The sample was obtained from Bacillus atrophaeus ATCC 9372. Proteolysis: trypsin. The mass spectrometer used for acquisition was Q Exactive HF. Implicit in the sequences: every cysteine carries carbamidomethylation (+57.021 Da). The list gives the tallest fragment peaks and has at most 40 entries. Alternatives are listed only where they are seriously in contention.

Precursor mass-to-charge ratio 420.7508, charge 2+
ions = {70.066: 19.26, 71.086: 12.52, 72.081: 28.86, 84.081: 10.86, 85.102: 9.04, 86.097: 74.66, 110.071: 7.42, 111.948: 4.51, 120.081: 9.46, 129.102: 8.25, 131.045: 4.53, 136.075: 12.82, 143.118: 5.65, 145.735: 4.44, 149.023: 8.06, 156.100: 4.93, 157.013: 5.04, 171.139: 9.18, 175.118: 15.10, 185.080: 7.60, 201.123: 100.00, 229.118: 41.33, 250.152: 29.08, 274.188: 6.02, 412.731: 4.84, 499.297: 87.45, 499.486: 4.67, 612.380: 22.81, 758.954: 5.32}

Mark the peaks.
y1 at 175.12, y2 at 274.19, y4 at 499.30, y4²⁺ at 250.15, y5 at 612.38, b2 at 229.12, a2 at 201.12, P immonium at 70.07, V immonium at 72.08, L/I immonium at 86.10

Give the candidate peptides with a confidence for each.
DILPQVR
P(correct): 0.98

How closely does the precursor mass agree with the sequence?
The computed m/z is 420.7505; the error is therefore +0.6 ppm.